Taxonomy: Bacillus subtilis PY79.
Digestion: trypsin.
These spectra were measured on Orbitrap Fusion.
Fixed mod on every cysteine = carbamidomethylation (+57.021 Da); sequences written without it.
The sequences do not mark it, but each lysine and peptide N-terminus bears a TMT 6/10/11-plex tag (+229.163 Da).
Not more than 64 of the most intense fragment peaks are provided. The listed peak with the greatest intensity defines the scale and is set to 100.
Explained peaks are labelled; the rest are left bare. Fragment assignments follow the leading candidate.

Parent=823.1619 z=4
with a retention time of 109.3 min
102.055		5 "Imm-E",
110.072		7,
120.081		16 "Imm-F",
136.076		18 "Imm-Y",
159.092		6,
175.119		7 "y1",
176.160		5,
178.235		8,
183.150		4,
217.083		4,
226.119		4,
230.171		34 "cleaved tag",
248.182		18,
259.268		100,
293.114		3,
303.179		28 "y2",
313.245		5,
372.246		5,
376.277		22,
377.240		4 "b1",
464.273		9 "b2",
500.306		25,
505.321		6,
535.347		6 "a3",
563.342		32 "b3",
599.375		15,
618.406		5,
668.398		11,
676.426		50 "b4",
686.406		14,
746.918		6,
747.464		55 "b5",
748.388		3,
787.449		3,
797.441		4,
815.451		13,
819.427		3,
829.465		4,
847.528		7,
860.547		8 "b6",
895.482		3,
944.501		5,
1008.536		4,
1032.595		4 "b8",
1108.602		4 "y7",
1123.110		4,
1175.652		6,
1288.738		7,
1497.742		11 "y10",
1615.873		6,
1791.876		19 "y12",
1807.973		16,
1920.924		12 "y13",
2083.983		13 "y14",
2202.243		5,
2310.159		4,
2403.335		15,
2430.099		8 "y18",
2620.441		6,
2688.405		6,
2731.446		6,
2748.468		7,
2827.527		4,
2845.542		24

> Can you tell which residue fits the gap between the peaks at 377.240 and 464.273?
That is a gap of 87.033, so it matches serine (S) (residue mass 87.032).

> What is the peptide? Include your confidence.
FSVLALGDSSYEFFCQTGKEFDQR
Certainty: confident, 99%

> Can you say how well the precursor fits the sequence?
Compared with the calculated m/z (823.1615), the error amounts to +0.5 ppm.

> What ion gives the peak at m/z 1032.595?
m/z: 1032.595 | Ion: b8 | Description: the first 8 residues (FSVLALGD), charge 1+

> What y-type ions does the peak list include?
y1, y2, y7, y10, y12, y13, y14 and y18.